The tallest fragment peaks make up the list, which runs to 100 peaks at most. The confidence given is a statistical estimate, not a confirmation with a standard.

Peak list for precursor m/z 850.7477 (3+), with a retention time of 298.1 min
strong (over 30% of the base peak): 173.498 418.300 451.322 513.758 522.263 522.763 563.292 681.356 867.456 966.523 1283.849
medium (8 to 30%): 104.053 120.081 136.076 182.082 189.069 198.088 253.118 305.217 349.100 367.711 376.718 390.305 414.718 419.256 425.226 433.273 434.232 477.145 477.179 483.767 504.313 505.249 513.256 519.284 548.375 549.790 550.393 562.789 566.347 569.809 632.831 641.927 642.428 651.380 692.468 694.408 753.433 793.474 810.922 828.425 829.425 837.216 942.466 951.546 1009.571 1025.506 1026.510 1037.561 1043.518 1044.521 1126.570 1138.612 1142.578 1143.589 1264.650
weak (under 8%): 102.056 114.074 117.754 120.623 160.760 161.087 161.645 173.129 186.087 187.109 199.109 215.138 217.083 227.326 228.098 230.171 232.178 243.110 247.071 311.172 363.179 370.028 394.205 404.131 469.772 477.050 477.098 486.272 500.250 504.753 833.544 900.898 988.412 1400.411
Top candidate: (+304.21)-QAFTDVATGSLGQGLGAAC(+57.02)GMAY (strong, 90%)
Monoisotopic mass: 2549.2215 Da; Bond coverage: 9 of 22; Source protein: Transketolase (Tkt, P40142); Specificity: one end was not made by the enzyme; Residues whose order the peaks leave open: T4-D5, G9-M21
Assignments: Imm-M = 104.053 | Imm-F = 120.081 | Imm-Y = 136.076 | y1 = 182.082 | internal-GQG = 243.110 | y2 = 253.118 | tag ion = 305.217 | internal-C(+57.02)GM = 349.100 | b1 = 433.273 | b2 = 504.313 | b3 = 651.380 | b5 = 867.456 | b6 = 966.523 | a7 = 1009.571 | b7 = 1037.561 | b8 = 1138.612 | b10-18 = 1264.650

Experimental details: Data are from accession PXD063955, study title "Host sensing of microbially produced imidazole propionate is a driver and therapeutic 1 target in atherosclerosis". Source organism: Mus musculus. enzyme=trypsin. Spectra were recorded on Orbitrap Fusion using HCD fragmentation.